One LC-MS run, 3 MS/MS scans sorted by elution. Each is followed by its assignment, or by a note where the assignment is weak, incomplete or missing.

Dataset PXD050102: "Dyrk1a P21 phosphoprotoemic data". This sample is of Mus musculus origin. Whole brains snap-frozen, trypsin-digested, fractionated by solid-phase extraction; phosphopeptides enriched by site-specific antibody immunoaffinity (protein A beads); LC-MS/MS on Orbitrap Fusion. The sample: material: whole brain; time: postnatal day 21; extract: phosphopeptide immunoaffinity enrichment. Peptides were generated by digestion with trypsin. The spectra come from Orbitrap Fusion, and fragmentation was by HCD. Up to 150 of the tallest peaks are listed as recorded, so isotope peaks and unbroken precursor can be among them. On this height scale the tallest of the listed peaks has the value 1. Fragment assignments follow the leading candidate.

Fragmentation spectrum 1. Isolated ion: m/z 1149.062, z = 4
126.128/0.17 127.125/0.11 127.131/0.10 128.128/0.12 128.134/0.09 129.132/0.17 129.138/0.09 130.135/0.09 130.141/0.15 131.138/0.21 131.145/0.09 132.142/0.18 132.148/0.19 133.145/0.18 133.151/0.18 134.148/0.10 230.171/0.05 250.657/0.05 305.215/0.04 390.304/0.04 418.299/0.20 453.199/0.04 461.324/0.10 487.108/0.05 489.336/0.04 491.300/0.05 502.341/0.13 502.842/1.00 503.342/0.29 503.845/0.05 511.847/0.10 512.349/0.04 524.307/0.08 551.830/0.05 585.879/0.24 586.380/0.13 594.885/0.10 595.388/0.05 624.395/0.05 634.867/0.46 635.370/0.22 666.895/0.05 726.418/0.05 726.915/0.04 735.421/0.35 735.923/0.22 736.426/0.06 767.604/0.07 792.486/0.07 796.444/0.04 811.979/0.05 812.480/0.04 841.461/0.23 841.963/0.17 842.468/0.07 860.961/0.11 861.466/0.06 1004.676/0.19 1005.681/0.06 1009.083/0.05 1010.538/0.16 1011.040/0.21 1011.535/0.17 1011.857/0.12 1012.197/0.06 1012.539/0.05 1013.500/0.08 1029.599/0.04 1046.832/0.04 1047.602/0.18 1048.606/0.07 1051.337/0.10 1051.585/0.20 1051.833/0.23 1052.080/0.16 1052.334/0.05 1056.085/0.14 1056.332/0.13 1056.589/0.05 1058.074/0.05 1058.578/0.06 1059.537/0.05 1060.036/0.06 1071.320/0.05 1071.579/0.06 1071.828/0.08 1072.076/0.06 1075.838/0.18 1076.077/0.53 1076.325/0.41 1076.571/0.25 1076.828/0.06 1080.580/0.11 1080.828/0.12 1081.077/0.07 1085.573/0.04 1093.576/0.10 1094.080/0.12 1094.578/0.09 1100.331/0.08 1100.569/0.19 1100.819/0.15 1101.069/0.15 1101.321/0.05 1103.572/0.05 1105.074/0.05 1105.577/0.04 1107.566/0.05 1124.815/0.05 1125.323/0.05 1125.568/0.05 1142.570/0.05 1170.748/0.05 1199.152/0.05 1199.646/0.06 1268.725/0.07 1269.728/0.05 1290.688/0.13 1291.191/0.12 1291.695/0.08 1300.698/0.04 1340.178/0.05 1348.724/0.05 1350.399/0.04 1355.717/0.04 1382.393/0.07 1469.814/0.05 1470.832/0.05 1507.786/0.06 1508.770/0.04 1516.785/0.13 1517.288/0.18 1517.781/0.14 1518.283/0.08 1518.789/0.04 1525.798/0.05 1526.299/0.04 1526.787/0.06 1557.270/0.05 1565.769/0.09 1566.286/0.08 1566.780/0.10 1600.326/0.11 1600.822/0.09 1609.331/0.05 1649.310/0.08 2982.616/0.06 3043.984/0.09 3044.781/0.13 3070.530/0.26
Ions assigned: y5+ = 624.40, y7+ +PA = 792.49, y10+ +PAS = 1047.60, y10++ = 524.31, y13++ +TLA = 666.90, y14++ +H = 735.42, b1+ +[TMTpro]-I = 418.30, b2+ +A = 489.34, b3++ +K[TMTpro] = 461.32, b4++ +T[Phospho] = 551.83, y10-H2O+ = 1029.60, y14-H2O++ = 726.42, b4-H3PO4+ = 1004.68, b4-H3PO4++ = 502.84, b6-H3PO4+ = 1268.73, b6-H3PO4++ = 634.87, b9-H3PO4++ = 796.44, b10-H3PO4++ = 860.96, b14-H3PO4++ = 1058.07, a1+ = 390.30, int(PPEE) = 453.20, cleaved tag = 305.22, reporter = 126.13, reporter = 127.13, reporter = 127.13, reporter = 128.13, reporter = 128.13, reporter = 129.13, reporter = 129.14, reporter = 130.14, reporter = 130.14, reporter = 131.14, reporter = 131.15, reporter = 132.14, reporter = 132.15, reporter = 133.15, reporter = 133.15, reporter = 134.15, b4-H3PO4++ isotope = 503.34, b4-H3PO4++ 2nd isotope = 503.85, b6-H3PO4++ isotope = 635.37, y14-H2O++ isotope = 726.92, y14++ isotope = 735.92, y14++ 2nd isotope = 736.43, b10-H3PO4++ isotope = 861.47, b4-H3PO4+ isotope = 1005.68, y10+ isotope = 1048.61, b14-H3PO4++ isotope = 1058.58, b6-H3PO4+ isotope = 1269.73
Best match: [TMTpro]-IAK[TMTpro]T[Phospho]PS[Phospho]PPEEPSPLPS[Phospho]PTAS[Phospho]PNHTLAPASPAPVRPR
Match confidence: 40%
Competing matches: [TMTpro]-IAK[TMTpro]T[Phospho]PS[Phospho]PPEEPS[Phospho]PLPS[Phospho]PTASPNHTLAPASPAPVRPR (10%); [TMTpro]-IAK[TMTpro]T[Phospho]PS[Phospho]PPEEPSPLPSPT[Phospho]AS[Phospho]PNHTLAPASPAPVRPR (10%); [TMTpro]-IAK[TMTpro]T[Phospho]PS[Phospho]PPEEPSPLPS[Phospho]PT[Phospho]ASPNHTLAPASPAPVRPR (10%)
Same sequence; the site is what is uncertain.

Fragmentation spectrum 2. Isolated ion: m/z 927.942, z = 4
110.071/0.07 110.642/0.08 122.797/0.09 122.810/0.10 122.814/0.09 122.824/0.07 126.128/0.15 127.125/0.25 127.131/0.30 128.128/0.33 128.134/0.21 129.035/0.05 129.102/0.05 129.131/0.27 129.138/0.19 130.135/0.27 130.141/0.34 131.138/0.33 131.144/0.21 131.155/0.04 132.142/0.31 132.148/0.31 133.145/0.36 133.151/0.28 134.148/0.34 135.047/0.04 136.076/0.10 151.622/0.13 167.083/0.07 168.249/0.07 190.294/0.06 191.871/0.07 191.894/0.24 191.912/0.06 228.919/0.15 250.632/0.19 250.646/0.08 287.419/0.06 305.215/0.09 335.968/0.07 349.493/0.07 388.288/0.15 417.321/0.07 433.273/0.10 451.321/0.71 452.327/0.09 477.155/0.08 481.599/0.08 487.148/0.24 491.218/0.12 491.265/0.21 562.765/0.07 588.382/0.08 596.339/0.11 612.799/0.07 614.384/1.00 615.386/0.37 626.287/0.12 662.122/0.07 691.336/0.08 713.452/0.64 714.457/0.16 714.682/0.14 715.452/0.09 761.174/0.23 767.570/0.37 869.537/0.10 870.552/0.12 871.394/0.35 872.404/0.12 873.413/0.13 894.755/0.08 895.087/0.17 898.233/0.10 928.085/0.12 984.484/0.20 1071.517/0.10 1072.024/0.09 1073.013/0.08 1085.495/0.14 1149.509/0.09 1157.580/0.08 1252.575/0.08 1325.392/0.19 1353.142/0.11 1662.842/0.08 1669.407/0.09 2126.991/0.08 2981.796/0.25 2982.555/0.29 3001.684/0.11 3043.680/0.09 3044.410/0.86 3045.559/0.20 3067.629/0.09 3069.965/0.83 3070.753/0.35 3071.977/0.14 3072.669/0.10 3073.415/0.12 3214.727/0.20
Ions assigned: y1+ +K[TMTpro] = 451.32, y2+ +Y = 614.38, y3+ +V = 713.45, y5+ +GV = 869.54, b2+ +[TMTpro]-GA = 433.27, b3+ +Y = 596.34, b5+ +C[Carbamidomethyl]D = 871.39, b6+ +L = 984.48, b7+ +S = 1071.52, y18-H2O++ = 1353.14, b13-NH3++ = 1085.50, b15-NH3++ = 1149.51, Imm-Y = 136.08, cleaved tag = 305.22, reporter = 126.13, reporter = 127.13, reporter = 127.13, reporter = 128.13, reporter = 128.13, reporter = 129.13, reporter = 129.14, reporter = 130.14, reporter = 130.14, reporter = 131.14, reporter = 131.14, reporter = 132.14, reporter = 132.15, reporter = 133.15, reporter = 133.15, reporter = 134.15, y1+ isotope = 452.33, y2+ isotope = 615.39, y3+ isotope = 714.46, b5+ isotope = 872.40, b5+ 2nd isotope = 873.41
Best match: [TMTpro]-GAYC[Carbamidomethyl]DLSS[Phospho]EEEEK[TMTpro]AGNES[Phospho]LGVVYK[TMTpro] isolated at M+2
Match confidence: 55%
Competing matches: [TMTpro]-GAYC[Carbamidomethyl]DLSS[Phospho]EEEEK[TMTpro]AGN[Deamidated]ES[Phospho]LGVVYK[TMTpro] isolated at M+1 (15%); [TMTpro]-GAYC[Carbamidomethyl]DLS[Phospho]S[Phospho]EEEEK[TMTpro]AGNESLGVVYK[TMTpro] isolated at M+2 (10%); [TMTpro]-GAYC[Carbamidomethyl]DLS[Phospho]SEEEEK[TMTpro]AGNES[Phospho]LGVVYK[TMTpro] isolated at M+2 (5%)

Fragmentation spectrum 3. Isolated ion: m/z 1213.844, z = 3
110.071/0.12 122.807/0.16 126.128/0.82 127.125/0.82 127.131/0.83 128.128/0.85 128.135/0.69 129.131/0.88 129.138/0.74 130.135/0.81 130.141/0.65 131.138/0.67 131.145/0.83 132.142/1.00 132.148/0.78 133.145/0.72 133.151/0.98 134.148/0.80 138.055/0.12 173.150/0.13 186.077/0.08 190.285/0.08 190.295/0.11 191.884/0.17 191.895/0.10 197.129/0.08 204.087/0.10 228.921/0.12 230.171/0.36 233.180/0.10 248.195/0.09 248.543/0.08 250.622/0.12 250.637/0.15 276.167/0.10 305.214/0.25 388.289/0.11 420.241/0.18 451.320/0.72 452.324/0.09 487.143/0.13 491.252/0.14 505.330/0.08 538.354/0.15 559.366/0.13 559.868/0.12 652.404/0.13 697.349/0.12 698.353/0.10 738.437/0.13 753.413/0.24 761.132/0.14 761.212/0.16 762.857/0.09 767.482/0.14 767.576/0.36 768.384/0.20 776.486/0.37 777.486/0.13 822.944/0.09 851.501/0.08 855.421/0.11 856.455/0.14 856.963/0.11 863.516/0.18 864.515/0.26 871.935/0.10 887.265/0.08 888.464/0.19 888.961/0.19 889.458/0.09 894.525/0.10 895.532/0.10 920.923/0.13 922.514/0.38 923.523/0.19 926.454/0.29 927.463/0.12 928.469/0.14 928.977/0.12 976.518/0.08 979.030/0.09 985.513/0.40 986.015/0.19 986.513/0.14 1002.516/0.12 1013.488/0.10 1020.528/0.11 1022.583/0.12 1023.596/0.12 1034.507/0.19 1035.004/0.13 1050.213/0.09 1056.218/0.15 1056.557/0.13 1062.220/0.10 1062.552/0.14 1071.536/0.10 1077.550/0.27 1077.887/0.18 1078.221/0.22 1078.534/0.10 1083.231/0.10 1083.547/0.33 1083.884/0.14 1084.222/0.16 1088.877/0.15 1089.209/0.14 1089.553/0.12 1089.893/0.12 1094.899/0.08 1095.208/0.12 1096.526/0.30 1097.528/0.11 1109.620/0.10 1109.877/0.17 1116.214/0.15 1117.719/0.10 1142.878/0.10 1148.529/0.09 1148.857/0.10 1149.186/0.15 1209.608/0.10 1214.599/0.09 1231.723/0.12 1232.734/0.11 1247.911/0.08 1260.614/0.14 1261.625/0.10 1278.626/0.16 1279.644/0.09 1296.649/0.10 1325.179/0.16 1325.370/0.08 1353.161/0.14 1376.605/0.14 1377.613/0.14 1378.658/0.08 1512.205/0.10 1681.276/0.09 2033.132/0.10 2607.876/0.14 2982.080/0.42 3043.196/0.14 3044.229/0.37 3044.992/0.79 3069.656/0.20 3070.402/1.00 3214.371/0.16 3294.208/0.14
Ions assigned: y1+ +K[TMTpro] = 451.32, y2+ +S = 538.35, y4+ +K[TMTpro]F = 1117.72, y4++ = 559.37, b1+ +[TMTpro]-D = 420.24, b3+ +YN = 697.35, b4+ +A = 768.38, b5+ +S = 855.42, b6+ +A = 926.45, b7+ +S = 1013.49, y12-H3PO4++ = 1034.51, b8-H3PO4+ = 1096.53, b9-H3PO4+ = 1209.61, b10-H3PO4+ = 1376.61, cleaved tag = 305.21, reporter = 126.13, reporter = 127.13, reporter = 127.13, reporter = 128.13, reporter = 128.14, reporter = 129.13, reporter = 129.14, reporter = 130.14, reporter = 130.14, reporter = 131.14, reporter = 131.15, reporter = 132.14, reporter = 132.15, reporter = 133.15, reporter = 133.15, reporter = 134.15, y1+ isotope = 452.32, y4++ isotope = 559.87, b3+ isotope = 698.35, b6+ isotope = 927.46, b6+ 2nd isotope = 928.47, y12-H3PO4++ isotope = 1035.00, b8-H3PO4+ isotope = 1097.53, b10-H3PO4+ isotope = 1377.61
Best match: [TMTpro]-DYNASAST[Phospho]IS[Phospho]PPS[Phospho]S[Phospho]M[Oxidation]EEDK[TMTpro]FSK[TMTpro]
Match confidence: 90%
Competing matches: [TMTpro]-DYNASAS[Phospho]TIS[Phospho]PPS[Phospho]S[Phospho]M[Oxidation]EEDK[TMTpro]FSK[TMTpro] (5%)
Same sequence; the site is what is uncertain.